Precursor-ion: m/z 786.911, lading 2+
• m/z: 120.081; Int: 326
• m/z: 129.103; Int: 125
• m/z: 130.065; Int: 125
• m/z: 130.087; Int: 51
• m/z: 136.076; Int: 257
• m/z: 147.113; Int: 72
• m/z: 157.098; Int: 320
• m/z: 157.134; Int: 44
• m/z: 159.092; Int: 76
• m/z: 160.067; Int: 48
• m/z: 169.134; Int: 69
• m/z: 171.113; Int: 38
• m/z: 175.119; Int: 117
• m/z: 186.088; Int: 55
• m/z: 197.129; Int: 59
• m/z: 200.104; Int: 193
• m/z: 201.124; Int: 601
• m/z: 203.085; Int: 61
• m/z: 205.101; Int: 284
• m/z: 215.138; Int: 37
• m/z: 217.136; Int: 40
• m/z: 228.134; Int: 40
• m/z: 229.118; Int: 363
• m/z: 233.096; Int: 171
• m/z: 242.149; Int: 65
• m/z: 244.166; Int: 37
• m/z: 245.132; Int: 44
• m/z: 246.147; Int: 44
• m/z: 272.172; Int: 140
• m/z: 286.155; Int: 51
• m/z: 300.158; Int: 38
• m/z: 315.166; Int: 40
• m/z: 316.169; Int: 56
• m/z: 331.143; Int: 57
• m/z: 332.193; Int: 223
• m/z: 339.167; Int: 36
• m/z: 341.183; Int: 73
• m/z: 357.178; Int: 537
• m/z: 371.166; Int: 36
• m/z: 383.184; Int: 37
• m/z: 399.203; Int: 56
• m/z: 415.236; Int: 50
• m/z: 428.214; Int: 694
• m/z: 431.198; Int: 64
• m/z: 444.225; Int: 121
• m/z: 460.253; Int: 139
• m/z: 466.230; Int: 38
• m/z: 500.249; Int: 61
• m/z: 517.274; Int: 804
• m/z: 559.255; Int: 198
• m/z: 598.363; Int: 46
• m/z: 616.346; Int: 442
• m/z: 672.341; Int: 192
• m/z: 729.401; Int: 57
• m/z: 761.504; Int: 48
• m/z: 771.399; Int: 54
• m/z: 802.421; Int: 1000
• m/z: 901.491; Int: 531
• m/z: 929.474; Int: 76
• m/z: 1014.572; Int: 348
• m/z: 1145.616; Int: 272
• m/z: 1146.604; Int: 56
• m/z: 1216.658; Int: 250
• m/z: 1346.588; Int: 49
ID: DLQAMLVWVGQNAK [99%]
PTMs: none; Formula: C70H113N19O20S; Theoretical neutral mass: 1571.8130 Da; Share of listed intensity explained: 77%; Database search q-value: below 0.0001; From protein: Helicase HerA-like C-terminal domain-containing protein (Pden_1380, A1B1T7); Position in protein: 166-179; Measured neutral mass: 1571.807 Da
Ion assignments: y7 802.42, y5 517.27, b4 428.21, a2 201.12, b3 357.18, y8 901.49, y6 616.35, b2 229.12, y9 1014.57, internal-VG 157.10, y10 1145.62, y11 1216.66, y3 332.19, b5 559.26, internal-QA 200.10, b6 672.34, y4 460.25, y1-H2O 129.10, internal-LQAM 444.23, imm(W) 159.09, y1 147.11, internal-LQ 242.15, internal-AM 203.09, y5-NH3 500.25, internal-QAM 331.14, y13^2 729.40, internal-AML 316.17, internal-GQ 186.09, y1-NH3 130.09, internal-VW 286.16, internal-AMLV 415.24, internal-ML 245.13, internal-ML-CO 217.14, y3-NH3 315.17, b3-H2O 339.17, internal-GQNA 371.17

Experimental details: Sample origin: Paracoccus denitrificans PD1222. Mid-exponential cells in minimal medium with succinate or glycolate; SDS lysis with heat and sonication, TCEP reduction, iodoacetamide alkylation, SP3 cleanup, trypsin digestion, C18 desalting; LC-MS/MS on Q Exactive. The sample: strain: PD1222; material: cells; time: mid-exponential phase; extract: SDS lysate, tryptic peptides (SP3). Proteolysis: trypsin. Tandem mass spectra were obtained on Q Exactive.